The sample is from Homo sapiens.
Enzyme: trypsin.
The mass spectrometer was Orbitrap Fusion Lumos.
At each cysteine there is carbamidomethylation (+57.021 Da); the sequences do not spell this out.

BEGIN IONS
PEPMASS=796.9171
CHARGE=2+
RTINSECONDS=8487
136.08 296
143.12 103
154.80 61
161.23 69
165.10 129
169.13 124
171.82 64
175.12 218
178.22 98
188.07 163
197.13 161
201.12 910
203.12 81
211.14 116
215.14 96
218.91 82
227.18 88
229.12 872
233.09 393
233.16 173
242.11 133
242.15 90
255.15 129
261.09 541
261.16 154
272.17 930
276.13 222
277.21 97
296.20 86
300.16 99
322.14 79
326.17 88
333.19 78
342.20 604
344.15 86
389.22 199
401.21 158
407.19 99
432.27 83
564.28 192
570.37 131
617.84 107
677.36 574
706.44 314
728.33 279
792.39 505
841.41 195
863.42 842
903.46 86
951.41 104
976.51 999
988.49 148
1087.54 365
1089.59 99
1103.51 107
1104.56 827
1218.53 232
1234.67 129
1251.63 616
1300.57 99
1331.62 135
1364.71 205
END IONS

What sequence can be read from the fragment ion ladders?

Precursor record: m/z 796.9171 | charge 2+ | neutral mass 1591.820 Da.

y ions: C-terminus first, starting mass water plus a proton (19.018):
y1 175.12: +156.10 = R
y2 272.17: +97.05 = P
y3 401.21: +129.04 = E
y4 564.28: +163.07 = Y
y5 677.36: +113.08 = L/I
y6 792.39: +115.03 = D
y7 863.42: +71.03 = A
y8 976.51: +113.09 = L/I
y9 1104.56: +128.05 = Q
y10 1251.63: +147.07 = F
y11 1364.71: +113.08 = L/I
Beyond the last y ion, up to the whole peptide (MH+): 228.12 = possibly D + L/I, or E + V (order not shown)

The b series is read from the N-terminus and starts from a proton (1.007):
b2 229.12: +228.11 = possibly D + L/I, or E + V, or M + P (order not shown)
b3 342.20: +113.08 = L/I

Together the steps give <228.11>LFQLADLYEPR, with each open stretch written as its mass. Leu and Ile weigh the same, so both are written L.

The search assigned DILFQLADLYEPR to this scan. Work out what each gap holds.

- DI: calculated 228.111, observed 228.11
Whole peptide: calculated 1591.825 Da, measured 1591.820.

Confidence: 0.99
Fragment annotation: y8 at 976.51, y2 at 272.17, a2 at 201.12, b2 at 229.12, y7 at 863.42, y9 at 1104.56, y10 at 1251.63, b3 at 342.20, y5 at 677.36, y6 at 792.39, y9-NH3 at 1087.54, Imm-Y at 136.08, internal FQ at 276.13, y1 at 175.12, y11 at 1364.71, internal LFQ at 389.22, y4 at 564.28, internal LF-CO at 233.16, y3 at 401.21, internal LF at 261.16, y2-NH3 at 255.15, internal LAD at 300.16, internal QL at 242.15, internal IL at 227.18